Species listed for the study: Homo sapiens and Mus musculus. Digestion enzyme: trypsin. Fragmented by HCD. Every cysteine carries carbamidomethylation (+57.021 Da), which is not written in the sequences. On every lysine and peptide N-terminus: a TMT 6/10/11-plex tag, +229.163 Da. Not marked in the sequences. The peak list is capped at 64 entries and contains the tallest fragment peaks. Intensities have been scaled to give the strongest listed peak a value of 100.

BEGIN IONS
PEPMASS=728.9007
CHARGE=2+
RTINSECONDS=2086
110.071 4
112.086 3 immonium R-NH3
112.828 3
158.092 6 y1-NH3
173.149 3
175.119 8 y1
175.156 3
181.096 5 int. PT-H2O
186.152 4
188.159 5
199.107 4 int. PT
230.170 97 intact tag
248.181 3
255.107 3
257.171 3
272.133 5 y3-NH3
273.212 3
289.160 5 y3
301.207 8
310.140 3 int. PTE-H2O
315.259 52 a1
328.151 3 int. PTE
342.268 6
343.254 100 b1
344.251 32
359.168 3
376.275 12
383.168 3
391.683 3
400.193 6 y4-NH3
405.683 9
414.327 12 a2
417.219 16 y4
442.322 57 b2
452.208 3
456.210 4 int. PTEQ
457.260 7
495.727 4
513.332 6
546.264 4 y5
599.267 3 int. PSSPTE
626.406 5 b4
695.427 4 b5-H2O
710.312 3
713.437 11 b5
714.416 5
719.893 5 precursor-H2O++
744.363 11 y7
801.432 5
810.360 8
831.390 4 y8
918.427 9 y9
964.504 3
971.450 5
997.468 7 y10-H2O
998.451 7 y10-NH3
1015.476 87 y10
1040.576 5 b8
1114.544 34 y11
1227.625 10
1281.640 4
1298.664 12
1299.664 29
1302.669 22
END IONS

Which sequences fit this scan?
IVPSSPTEQGGR - 99%

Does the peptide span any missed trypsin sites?
There are none.

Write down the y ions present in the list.
y1, y3, y4, y5, y7, y8, y9, y10 and y11.

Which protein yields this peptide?
TP53-binding protein 1 (Tp53bp1, P70399, Mus musculus), residues 378 to 389; the same sequence is also encoded elsewhere (other genes: 1).

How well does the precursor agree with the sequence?
Calculation gives m/z 728.9015, hence an error of -1.1 ppm.